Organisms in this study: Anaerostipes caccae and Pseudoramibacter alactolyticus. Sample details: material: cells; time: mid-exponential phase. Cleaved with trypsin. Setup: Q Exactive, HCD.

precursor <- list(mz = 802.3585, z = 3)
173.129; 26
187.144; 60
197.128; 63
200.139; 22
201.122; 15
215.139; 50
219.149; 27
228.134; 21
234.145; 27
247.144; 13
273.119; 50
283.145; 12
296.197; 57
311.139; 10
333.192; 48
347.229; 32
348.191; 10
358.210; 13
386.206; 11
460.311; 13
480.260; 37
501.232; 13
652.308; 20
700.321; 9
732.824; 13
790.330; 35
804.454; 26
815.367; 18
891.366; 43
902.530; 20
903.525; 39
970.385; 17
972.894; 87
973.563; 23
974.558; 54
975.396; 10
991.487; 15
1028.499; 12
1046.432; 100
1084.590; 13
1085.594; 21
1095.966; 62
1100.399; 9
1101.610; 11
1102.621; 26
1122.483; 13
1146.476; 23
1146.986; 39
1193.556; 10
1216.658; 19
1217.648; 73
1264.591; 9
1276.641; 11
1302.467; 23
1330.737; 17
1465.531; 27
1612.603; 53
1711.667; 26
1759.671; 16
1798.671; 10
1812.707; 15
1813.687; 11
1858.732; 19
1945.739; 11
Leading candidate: ITVFYSDDRGEFC(+57.02)YGDFWK
Probability: 99%
Runners-up: -
Modified residues: carbamidomethylation on C13 | Precursor error: +2.8 ppm | Intensity explained: 51% | Backbone bonds with an ion: 13 of 18 | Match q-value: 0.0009 | Protein: Oxidoreductase NAD-binding domain protein (HMP0721_1770, E6MID5) | Organism: Pseudoramibacter alactolyticus | Order not shown by the fragments: S6-D7, R9-E11, G15-D16, W18-K19
Ion assignments: int. TV-CO (173.129); a2+ (187.144); b2-H2O+ (197.128); int. TV (201.122); b2+ (215.139); int. VF-CO (219.149); int. VF (247.144); int. FY-CO (283.145); b3-H2O+ (296.197); int. FY (311.139); y2+ (333.192); int. TVF (348.191); y3+ (480.260); y5+ (652.308); y11++ (732.824); y12++ (790.330); y6+ (815.367); y14++ (891.366); y15++ (972.894); y7+ (975.396); y16++ (1046.432); y17++ (1095.966); y8+ (1122.483); y18++ (1146.476); y18++ 13C (1146.986)